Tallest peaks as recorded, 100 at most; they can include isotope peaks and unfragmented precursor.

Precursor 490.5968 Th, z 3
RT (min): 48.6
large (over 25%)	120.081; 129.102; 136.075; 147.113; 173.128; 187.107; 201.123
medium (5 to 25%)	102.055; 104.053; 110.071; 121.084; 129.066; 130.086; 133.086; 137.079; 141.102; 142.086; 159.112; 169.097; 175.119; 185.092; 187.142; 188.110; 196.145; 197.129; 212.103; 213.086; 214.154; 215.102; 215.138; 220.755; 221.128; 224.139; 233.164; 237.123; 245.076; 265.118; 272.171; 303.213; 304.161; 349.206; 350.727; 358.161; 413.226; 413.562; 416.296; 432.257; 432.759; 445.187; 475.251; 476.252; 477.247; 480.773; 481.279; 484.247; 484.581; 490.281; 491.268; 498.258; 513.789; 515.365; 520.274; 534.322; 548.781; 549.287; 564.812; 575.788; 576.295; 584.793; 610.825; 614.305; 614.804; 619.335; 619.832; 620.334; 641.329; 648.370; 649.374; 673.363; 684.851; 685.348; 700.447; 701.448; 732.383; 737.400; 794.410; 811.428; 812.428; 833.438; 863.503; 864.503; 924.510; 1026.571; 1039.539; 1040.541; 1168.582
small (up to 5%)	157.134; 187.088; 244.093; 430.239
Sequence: DVQTYYGQVLKR, 0.99
Calculated monoisotopic mass: 1468.7674 Da; Mass error: +0.8 ppm; Backbone bonds with an ion: 8 of 11; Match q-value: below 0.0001; Protein match: Arsenite methyltransferase (AS3MT, Q9HBK9); Order not shown by the fragments: D1-V2, Q3-T4, G7-Q8
Assignments: 187.107 a2, 136.075 imm. Y, 175.119 y1, 700.447 y6, 863.503 y7, 432.257 y7^2, 619.832 y10-NH3^2, 215.102 b2, 619.335 y10-H2O^2, 620.334 y10-NH3^2+i, 432.759 y7^2+i, 350.727 y6^2, 416.296 y3, 513.789 y8^2, 188.110 a2+i, 701.448 y6+i, 864.503 y7+i, 515.365 y4, 303.213 y2, 1026.571 y8, 137.079 imm. Y+i

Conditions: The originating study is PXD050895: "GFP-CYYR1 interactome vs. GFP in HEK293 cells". This sample is of Homo sapiens origin. Recorded for this sample: strain: HEK293; material: cell lysate; extract: GFP-Trap affinity pull-down. Proteins were proteolysed with trypsin. The spectra come from Q Exactive HF-X, and fragmentation was by HCD.